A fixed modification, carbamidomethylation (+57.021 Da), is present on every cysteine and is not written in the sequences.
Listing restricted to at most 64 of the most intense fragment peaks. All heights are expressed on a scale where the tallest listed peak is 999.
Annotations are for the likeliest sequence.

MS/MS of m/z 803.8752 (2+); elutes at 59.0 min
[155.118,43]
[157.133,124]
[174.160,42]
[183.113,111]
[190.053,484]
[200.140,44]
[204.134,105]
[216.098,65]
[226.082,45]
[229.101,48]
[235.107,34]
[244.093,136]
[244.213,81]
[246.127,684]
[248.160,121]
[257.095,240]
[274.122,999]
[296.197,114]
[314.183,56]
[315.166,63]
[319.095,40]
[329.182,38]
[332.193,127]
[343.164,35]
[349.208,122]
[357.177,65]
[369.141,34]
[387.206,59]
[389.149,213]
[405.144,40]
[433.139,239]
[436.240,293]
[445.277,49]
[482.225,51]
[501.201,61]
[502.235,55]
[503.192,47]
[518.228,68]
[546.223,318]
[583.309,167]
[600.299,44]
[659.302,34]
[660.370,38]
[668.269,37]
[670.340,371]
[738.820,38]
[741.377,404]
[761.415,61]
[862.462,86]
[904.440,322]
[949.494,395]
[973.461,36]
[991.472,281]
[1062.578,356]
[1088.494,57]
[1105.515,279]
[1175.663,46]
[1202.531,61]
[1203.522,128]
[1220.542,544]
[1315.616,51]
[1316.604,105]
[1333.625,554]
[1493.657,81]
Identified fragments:
m/z 248.160: y2 +TK
m/z 349.208: y3 +T
m/z 436.240: y4 +S
m/z 583.309: y5 +F
m/z 670.340: y6 +S
m/z 741.377: y7 +A
m/z 904.440: y8 +Y
m/z 991.472: y9 +S
m/z 1105.515: y10 +N
m/z 1220.542: y11 +D
m/z 1333.625: y12 +L
m/z 1493.657: y13 +C
m/z 274.122: b2 +IC
m/z 387.206: b3 +L
m/z 502.235: b4 +D
m/z 973.461: y9-18
m/z 1088.494: y10-17
m/z 1202.531: y11-18
m/z 1203.522: y11-17
m/z 1315.616: y12-18
m/z 1316.604: y12-17
m/z 738.820: y13-17^2
m/z 246.127: a2
m/z 235.107: internal-YA
m/z 343.164: internal-LDN
m/z 389.149: internal-CLD
m/z 503.192: internal-CLDN
Peptide call: ICLDNSYASFSTTK [confident]
Modifications: only the fixed ones
Elemental formula: C69H107N17O25S
Precursor mass error: +0.9 ppm
Matched intensity: 60%
Cleavages seen: 12 of 13
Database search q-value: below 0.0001
Protein match: Coated vesicle membrane protein, putative (EHI_096210, A0A8U0WPR5)
Species: Entamoeba histolytica
Measured neutral mass: 1605.736 Da
Residues the ladder does not order: T13-K14

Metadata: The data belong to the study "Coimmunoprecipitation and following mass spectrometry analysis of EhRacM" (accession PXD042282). The material is from Entamoeba histolytica HM-1:IMSS. Experimental condition: strain: HM-1:IMSS; material: trophozoites; genotype: HA-EhRacM overexpression; treatment: DSP crosslinking; medium: BIS medium; extract: anti-HA co-immunoprecipitation eluate. The proteins had been digested by trypsin. The data come from Orbitrap Fusion Lumos.